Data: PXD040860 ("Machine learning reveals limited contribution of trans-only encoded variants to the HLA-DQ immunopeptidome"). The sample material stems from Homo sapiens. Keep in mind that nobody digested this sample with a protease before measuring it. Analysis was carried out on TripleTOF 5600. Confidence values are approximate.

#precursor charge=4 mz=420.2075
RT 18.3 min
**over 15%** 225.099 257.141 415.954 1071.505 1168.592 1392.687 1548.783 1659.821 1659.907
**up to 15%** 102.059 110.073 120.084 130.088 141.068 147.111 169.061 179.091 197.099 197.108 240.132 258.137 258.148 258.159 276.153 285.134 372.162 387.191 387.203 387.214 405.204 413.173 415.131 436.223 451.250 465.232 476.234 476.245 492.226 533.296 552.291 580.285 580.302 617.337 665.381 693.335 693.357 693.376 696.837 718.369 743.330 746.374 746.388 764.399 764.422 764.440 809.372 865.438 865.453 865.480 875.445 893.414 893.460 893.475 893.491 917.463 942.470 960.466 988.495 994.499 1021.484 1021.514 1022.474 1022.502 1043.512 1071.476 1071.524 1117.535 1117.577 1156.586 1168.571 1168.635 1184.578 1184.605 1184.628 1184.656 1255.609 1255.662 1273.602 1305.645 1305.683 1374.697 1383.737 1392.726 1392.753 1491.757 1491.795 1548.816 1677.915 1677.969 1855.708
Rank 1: EGVSHFFRELAEEK
Probability: 99%
Lower-ranked matches: none
Modifications: none
Elemental formula: C75H112N20O24
Explained intensity: 38%
Backbone bonds with an ion: 11 of 13
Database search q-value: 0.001
Protein's organism: Homo sapiens
Order not shown by the fragments: F7-R8, E9-L10
Explained peaks:
mz,ion
1392.687,y(11)
1168.592,y(9)
1548.783,y(13)
1071.505,b(9)-H2O
415.954,precursor-NH3++++
1184.578,b(10)-H2O
1305.645,y(10)
258.148,a(3)
1021.514,y(8)
1491.757,y(12)
387.191,y(3)-H2O
110.073,immonium H
276.153,y(2)
130.088,y(1)-NH3
169.061,b(2)-H2O
147.111,y(1)
1255.609,b(11)-H2O
405.204,y(3)
746.388,y(12)++
942.470,b(8)-H2O
580.285,int. FFRE
1374.697,y(11)-H2O
476.234,y(4)
492.226,b(5)-H2O
693.335,b(12)-NH3++
960.466,b(8)
696.837,y(11)++
718.369,y(6)